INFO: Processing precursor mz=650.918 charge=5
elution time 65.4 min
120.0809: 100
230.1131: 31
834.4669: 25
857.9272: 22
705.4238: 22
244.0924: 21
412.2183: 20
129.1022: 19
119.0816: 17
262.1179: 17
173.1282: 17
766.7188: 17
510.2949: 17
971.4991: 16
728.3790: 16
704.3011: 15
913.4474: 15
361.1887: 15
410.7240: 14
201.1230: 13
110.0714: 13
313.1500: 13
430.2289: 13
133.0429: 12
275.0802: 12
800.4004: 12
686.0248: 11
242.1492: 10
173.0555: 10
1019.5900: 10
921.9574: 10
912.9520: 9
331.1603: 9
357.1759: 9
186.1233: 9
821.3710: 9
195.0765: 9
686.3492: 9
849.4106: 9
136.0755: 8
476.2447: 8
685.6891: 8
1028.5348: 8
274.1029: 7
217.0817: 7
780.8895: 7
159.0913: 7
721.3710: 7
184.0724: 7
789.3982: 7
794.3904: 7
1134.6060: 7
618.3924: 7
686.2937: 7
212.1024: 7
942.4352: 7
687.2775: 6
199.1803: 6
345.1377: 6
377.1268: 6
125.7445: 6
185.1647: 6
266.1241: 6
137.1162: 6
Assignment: TQTVC[Carbamidomethyl]NFTDGALVQHQEWDGKESTITRK as its M+1 isotope
Certainty: highly likely
PTMs: carbamidomethylation on C5 | Molecular formula: C138H217N41O48S | Monoisotopic mass: 3248.5520 Da | Backbone bonds with an ion: 17 of 27 | Order not shown by the fragments: T1-Q2, C5-N6, G10-A11, Q16-W18, G20-K21, T24-K28
Peak assignments: imm H (110.0714) | imm F (120.0809) | y1-H2O (129.1022) | imm C(cam) (133.0429) | imm W (159.0913) | int(DG) (173.0555) | int(TV-CO) (173.1282) | int(GK) (186.1233) | int(TV) (201.1230) | b2-H2O (212.1024) | int(TD) (217.0817) | b2 (230.1131) | int(GAL) (242.1492) | int(DGA) (244.0924) | int(NF) (262.1179) | int(QH) (266.1241) | int(TDG) (274.1029) | int(C[Carbamidomethyl]N) (275.0802) | b3-H2O (313.1500) | b3 (331.1603) | int(TDGA) (345.1377) | int(DGAL) (357.1759) | b4-H2O (412.2183) | b4 (430.2289) | y9(2+) (510.2949) | y5 (618.3924) | y17(3+) (685.6891) | y17(3+) iso1 (686.0248) | b6-H2O (686.2937) | b6-NH3 (687.2775) | b6 (704.3011) | y6 (705.4238) | y19(3+) (728.3790) | y20(3+) (766.7188) | y13-NH3(2+) (780.8895) | y13(2+) (789.3982) | y21(3+) (800.4004) | y7 (834.4669) | y14(2+) (857.9272) | y15-H2O(2+) (912.9520) | y15-NH3(2+) (913.4474) | y15(2+) (921.9574) | y16(2+) (971.4991) | y9 (1019.5900) | y10 (1134.6060)

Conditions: organism=Homo sapiens. Conditions of this sample: material: Burkitt lymphoma cells; extract: whole proteome; method: Q Exactive LC-MS/MS. Protein cleavage by trypsin. Ions fragmented via HCD.